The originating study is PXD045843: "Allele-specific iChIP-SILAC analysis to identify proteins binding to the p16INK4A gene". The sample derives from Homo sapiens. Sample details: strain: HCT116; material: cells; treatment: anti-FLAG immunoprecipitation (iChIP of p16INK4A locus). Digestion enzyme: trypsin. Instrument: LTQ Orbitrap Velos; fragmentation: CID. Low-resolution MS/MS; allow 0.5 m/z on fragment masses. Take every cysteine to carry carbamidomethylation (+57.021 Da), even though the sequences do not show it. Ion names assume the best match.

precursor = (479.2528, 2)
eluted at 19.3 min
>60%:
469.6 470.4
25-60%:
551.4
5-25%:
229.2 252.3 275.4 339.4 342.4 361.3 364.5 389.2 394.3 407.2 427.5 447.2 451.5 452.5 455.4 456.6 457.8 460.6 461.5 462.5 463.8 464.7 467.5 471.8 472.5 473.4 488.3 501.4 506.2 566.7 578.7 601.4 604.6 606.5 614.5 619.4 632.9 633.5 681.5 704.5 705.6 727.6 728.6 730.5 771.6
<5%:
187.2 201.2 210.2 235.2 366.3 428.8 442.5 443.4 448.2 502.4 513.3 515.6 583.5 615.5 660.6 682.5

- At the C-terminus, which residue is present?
  K, lysine.

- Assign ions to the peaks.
  b2 187.2; y2 210.2; y3 339.4; b4-H2O 389.2; b4 407.2; y4 452.5; precursor-H2O++ 470.4; b5-H2O 488.3; b5 506.2; y5 551.4; b6-H2O 601.4; b6 619.4; b7-H2O 730.5; y7 771.6

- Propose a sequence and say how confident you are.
  ADGYVLEGK[Label:13C(6)] (almost certain)

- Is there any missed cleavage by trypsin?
  Missed cleavages: none.

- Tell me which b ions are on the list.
  b2, b4, b5 and b6.

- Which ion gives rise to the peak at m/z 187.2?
  For m/z 187.2, the assignment is b2: the first 2 residues (AD), charge 1+.